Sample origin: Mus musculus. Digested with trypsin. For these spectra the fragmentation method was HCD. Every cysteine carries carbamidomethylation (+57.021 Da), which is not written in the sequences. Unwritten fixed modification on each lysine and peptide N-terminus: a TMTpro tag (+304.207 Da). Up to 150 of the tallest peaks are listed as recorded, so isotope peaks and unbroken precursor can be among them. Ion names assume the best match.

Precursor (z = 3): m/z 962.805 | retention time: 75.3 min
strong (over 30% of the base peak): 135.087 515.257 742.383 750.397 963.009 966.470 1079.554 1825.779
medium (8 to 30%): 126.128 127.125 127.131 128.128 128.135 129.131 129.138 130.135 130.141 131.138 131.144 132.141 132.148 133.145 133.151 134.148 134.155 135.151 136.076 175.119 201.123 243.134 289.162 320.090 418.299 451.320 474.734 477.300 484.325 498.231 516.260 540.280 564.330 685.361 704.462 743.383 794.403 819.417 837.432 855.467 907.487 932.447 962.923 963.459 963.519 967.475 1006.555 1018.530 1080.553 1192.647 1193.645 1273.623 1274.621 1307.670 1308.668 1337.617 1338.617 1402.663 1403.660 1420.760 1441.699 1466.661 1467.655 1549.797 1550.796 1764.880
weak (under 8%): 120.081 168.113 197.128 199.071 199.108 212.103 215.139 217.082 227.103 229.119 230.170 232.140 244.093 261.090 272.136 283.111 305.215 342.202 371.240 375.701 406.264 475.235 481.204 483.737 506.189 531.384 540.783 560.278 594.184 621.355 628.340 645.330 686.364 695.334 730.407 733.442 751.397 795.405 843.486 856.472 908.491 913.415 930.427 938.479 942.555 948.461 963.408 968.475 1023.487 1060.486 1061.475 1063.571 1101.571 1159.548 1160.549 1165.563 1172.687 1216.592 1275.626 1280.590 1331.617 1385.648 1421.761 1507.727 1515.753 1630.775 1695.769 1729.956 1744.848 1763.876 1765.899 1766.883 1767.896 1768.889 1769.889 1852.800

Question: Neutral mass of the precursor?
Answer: 2885.393 Da, the result of (m/z minus 1.00728) times 3.

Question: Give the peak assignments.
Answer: 175.119 y1 +R; 289.162 y2 +N; 515.257 y4 +PE; 628.340 y5 +L; 685.361 y6 +G; 742.383 y7 +G; 855.467 y8 +L; 1018.530 y9 +Y; 1165.563 y10 +M(ox); 1280.590 y11 +D; 1337.617 y12 +G; 1466.661 y13 +E; 406.264 b1 +T; 477.300 b2 +A; 564.330 b3 +S; 621.355 b4 +G; 750.397 b5 +E; 837.432 b6 +S; 966.470 b7 +E; 1079.554 b8 +I; 1192.647 b9 +L; 1307.670 b10 +D; 1420.760 b11 +L; 1549.797 b12 +E; 272.136 y2-NH3; 498.231 y4-NH3; 1101.571 y10-CH4SO; 1216.592 y11-CH4SO; 1273.623 y12-CH4SO; 1402.663 y13-CH4SO; 1515.753 y14-CH4SO; 1630.775 y15-CH4SO; 1060.486 y19-NH3²⁺; 819.417 b6-H2O; 948.461 b7-H2O; 938.479 a7; 199.071 internal ES-H2O; 199.108 internal PE-CO; 201.123 internal LD-CO; 215.139 internal EI-CO; 217.082 internal ES; 227.103 internal PE; 229.119 internal LD; 243.134 internal EI; 244.093 internal EN; 320.090 internal GDM(ox); 342.202 internal ILD; 136.076 imm Y; 305.215 whole tag; 126.128 tag reporter; 127.125 tag reporter; 127.131 tag reporter; 128.128 tag reporter; 128.135 tag reporter; 129.131 tag reporter; 129.138 tag reporter; 130.135 tag reporter; 130.141 tag reporter; 131.138 tag reporter; 131.144 tag reporter; 132.141 tag reporter; 132.148 tag reporter; 133.145 tag reporter; 133.151 tag reporter; 134.148 tag reporter; 134.155 tag reporter; 135.151 tag reporter; 516.260 y4 isotope; 686.364 y6 isotope; 743.383 y7 isotope; 751.397 b5 isotope; 856.472 y8 isotope; 967.475 b7 isotope; 968.475 b7 2nd isotope; 1080.553 b8 isotope; 1193.645 b9 isotope; 1274.621 y12-CH4SO isotope; 1275.626 y12-CH4SO 2nd isotope; 1308.668 b10 isotope; 1338.617 y12 isotope; 1403.660 y13-CH4SO isotope; 1421.761 b11 isotope; 1467.655 y13 isotope; 1550.796 b12 isotope

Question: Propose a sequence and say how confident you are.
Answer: TASGESEILDLEGDM(ox)YLGGLPENR
Reliability: very high, 99%
Lower-ranked matches: -

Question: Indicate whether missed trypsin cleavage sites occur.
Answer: There are none.

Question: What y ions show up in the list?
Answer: y1, y2, y4, y5, y6, y7, y8, y9, y10, y11, y12 and y13.